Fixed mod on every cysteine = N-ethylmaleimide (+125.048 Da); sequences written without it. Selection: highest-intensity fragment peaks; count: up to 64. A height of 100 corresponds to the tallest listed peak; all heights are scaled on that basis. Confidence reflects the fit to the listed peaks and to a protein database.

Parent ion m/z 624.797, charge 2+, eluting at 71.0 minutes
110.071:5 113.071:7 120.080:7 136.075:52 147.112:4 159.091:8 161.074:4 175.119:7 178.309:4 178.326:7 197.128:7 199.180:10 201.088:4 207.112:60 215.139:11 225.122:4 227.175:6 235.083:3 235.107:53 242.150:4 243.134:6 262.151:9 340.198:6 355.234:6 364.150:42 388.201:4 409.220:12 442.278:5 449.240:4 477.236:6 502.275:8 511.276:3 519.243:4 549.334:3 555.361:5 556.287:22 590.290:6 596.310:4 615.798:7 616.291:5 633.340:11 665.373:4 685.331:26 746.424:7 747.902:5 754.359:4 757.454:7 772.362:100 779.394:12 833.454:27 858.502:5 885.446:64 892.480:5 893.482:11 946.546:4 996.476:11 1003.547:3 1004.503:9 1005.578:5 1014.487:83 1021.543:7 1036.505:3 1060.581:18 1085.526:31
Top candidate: YAELSEFFSR
Confidence in the match: 99%
Alternative assignments: none close
Chemical formula: C58H81N13O18
Monoisotopic mass: 1247.5823 Da
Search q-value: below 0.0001
Peptide ends: one end was not made by the enzyme
Residues the ladder does not order: none
Peak annotations: 120.080 -> immonium F | 136.075 -> immonium Y | 175.119 -> y(1) | 201.088 -> int(AE) | 207.112 -> a(2) | 215.139 -> int(EL-CO) | 225.122 -> int(EL-H2O) | 235.107 -> b(2) | 243.134 -> int(EL) | 262.151 -> y(2) | 364.150 -> b(3) | 409.220 -> y(3) | 449.240 -> a(4) | 477.236 -> b(4) | 556.287 -> y(4) | 615.798 -> p-H2O++ | 616.291 -> p-NH3++ | 685.331 -> y(5) | 754.359 -> y(6)-H2O | 772.362 -> y(6) | 885.446 -> y(7) | 996.476 -> y(8)-H2O | 1014.487 -> y(8) | 1085.526 -> y(9)

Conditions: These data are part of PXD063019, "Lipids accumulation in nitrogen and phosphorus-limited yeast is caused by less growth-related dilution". The study's record names Yarrowia lipolytica and Rhodotorula toruloides. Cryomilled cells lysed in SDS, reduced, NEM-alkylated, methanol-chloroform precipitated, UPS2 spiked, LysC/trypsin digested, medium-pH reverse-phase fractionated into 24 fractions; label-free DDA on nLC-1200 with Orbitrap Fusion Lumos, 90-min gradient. Digestion: trypsin. Note that fragmentation was by HCD.